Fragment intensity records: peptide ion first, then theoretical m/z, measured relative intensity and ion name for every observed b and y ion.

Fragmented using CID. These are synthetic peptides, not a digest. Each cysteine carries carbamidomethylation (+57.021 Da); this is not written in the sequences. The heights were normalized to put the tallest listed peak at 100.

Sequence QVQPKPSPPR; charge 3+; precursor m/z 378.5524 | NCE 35
175.119; 1 = y1
185.116; 3 = y3(2+)
228.134; 7 = b2
272.172; 2 = y2
277.158; 20 = y5(2+)
291.174; 3 = b5(2+)
341.206; 6 = y6(2+)
356.193; 4 = b3
369.224; 19 = y3
383.216; 1 = b7(2+)
389.732; 100 = y7(2+)
453.761; 24 = y8(2+)
456.257; 3 = y4
503.296; 3 = y9(2+)
553.309; 26 = y5
581.341; 1 = b5
765.425; 1 = b7
778.457; 1 = y7

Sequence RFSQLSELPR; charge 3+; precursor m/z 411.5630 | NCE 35
136.589; 1 = y2(2+)
152.592; 1 = b2(2+)
175.119; 3 = y1
193.132; 2 = y3(2+)
196.108; 1 = b3(2+)
257.653; 3 = y4(2+)
260.137; 9 = b4(2+)
272.172; 36 = y2
301.169; 74 = y5(2+)
304.177; 2 = b2
316.679; 69 = b5(2+)
357.711; 22 = y6(2+)
360.195; 100 = b6(2+)
385.256; 53 = y3
391.209; 4 = b3
421.740; 1 = y7(2+)
424.717; 20 = b7(2+)
465.256; 1 = y8(2+)
481.259; 36 = b8(2+)
514.298; 97 = y4
519.267; 87 = b4
529.785; 2 = b9(2+)
538.790; 1 = y9(2+)
601.330; 98 = y5
632.352; 52 = b5
714.414; 7 = y6
719.383; 8 = b6
848.426; 6 = b7

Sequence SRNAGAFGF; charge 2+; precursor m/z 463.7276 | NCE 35
166.086; 35 = y1
215.114; 1 = b4(2+)
223.108; 59 = y2
244.140; 3 = b2
279.143; 1 = b6(2+)
352.677; 3 = b7(2+)
358.183; 5 = b3
370.176; 54 = y3
381.188; 29 = b8(2+)
420.212; 1 = y8(2+)
429.220; 8 = b4
441.213; 23 = y4
486.242; 8 = b5
498.235; 5 = y5
557.279; 68 = b6
569.272; 3 = y6
683.315; 3 = y7
704.347; 100 = b7
761.369; 61 = b8

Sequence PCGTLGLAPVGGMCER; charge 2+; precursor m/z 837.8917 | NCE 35
258.091; 4 = b2
304.162; 1 = y2
315.112; 4 = b3
416.160; 5 = b4
453.202; 1 = y8(2+)
464.192; 2 = y3
529.244; 7 = b5
545.263; 1 = y10(2+)
586.265; 3 = b6
595.233; 2 = y4
630.315; 2 = y12(2+)
652.254; 4 = y5
699.349; 8 = b7
709.276; 22 = y6
709.350; 22 = y14(2+)
770.387; 26 = b8
789.365; 8 = y15(2+)
808.344; 6 = y7
867.439; 2 = b9
905.397; 100 = y8
966.508; 10 = b10
976.434; 48 = y9
1023.529; 2 = b11
1080.551; 1 = b12
1089.518; 9 = y10
1146.539; 33 = y11
1211.591; 2 = b13
1259.624; 10 = y12
1360.671; 1 = y13
1371.622; 1 = b14
1417.693; 7 = y14
1500.664; 2 = b15
1577.723; 1 = y15

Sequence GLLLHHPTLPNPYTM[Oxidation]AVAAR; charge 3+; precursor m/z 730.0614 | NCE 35
244.153; 1 = y5(2+)
246.156; 1 = y2
284.197; 2 = b3
317.193; 5 = y3
336.203; 1 = b6(2+)
368.195; 2 = y7(2+)
384.729; 1 = b7(2+)
397.281; 1 = b4
416.262; 5 = y4
435.253; 3 = b8(2+)
449.726; 1 = y8(2+)
487.299; 8 = y5
491.795; 10 = b9(2+)
498.253; 54 = y9(2+)
534.340; 4 = b5
540.322; 5 = b10(2+)
555.274; 2 = y10(2+)
597.343; 54 = b11(2+)
603.800; 100 = y11(2+)
634.334; 10 = y6
645.870; 13 = b12(2+)
660.342; 12 = y12(2+)
671.399; 33 = b6
735.382; 12 = y7
759.393; 12 = y14(2+)
777.925; 8 = b14(2+)
827.922; 7 = y15(2+)
851.443; 7 = b15(2+)
869.499; 5 = b8
886.961; 9 = b16(2+)
896.452; 17 = y16(2+)
898.445; 9 = y8
936.495; 14 = b17(2+)
952.994; 5 = y17(2+)
972.014; 6 = b18(2+)
982.583; 67 = b9
995.498; 53 = y9
1079.636; 1 = b10
1109.541; 5 = y10
1193.679; 23 = b11
1206.594; 10 = y11
1319.678; 1 = y12
1420.725; 1 = y13
1453.795; 1 = b13
1517.778; 1 = y14
1654.837; 1 = y15

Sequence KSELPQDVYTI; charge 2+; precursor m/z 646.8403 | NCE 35
216.134; 2 = b2
233.150; 26 = y2
278.160; 1 = b5(2+)
342.190; 1 = b6(2+)
345.177; 3 = b3
396.213; 26 = y3
449.237; 4 = b8(2+)
458.261; 84 = b4
495.281; 4 = y4
530.769; 14 = b9(2+)
555.314; 7 = b5
581.293; 100 = b10(2+)
610.308; 9 = y5
683.372; 9 = b6
738.367; 3 = y6
798.399; 15 = b7
835.420; 83 = y7
897.468; 73 = b8
948.504; 5 = y8
1060.531; 81 = b9
1077.546; 1 = y9
1161.579; 15 = b10
1164.578; 1 = y10

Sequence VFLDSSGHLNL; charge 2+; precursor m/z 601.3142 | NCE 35
246.145; 5 = y2
247.144; 52 = b2
320.674; 1 = y6(2+)
359.229; 2 = y3
360.228; 13 = b3
422.203; 1 = b8(2+)
475.255; 18 = b4
478.246; 12 = y9(2+)
478.745; 9 = b9(2+)
496.288; 3 = y4
535.767; 66 = b10(2+)
551.780; 8 = y10(2+)
553.309; 17 = y5
562.287; 7 = b5
640.341; 14 = y6
649.319; 4 = b6
706.341; 2 = b7
727.373; 31 = y7
842.400; 50 = y8
843.400; 21 = b8
955.484; 100 = y9
956.484; 47 = b9
1070.526; 6 = b10
1102.553; 3 = y10

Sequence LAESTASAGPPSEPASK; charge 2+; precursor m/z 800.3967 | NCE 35
234.145; 1 = y2
305.182; 1 = y3
314.171; 1 = b3
401.203; 2 = b4
402.235; 24 = y4
435.222; 1 = y9(2+)
470.740; 1 = y10(2+)
502.251; 2 = b5
514.256; 1 = y11(2+)
531.277; 3 = y5
573.288; 7 = b6
600.299; 1 = y13(2+)
618.309; 2 = y6
643.815; 2 = y14(2+)
660.320; 4 = b7
708.336; 6 = y15(2+)
715.362; 5 = y7
731.357; 20 = b8
743.855; 2 = y16(2+)
788.378; 28 = b9
812.415; 83 = y8
869.436; 100 = y9
885.431; 1 = b10
940.473; 20 = y10
982.484; 1 = b11
1027.505; 33 = y11
1069.516; 3 = b12
1098.543; 15 = y12
1198.559; 24 = b13
1199.590; 10 = y13
1286.622; 4 = y14
1295.611; 1 = b14
1366.649; 3 = b15
1415.665; 1 = y15
1453.681; 3 = b16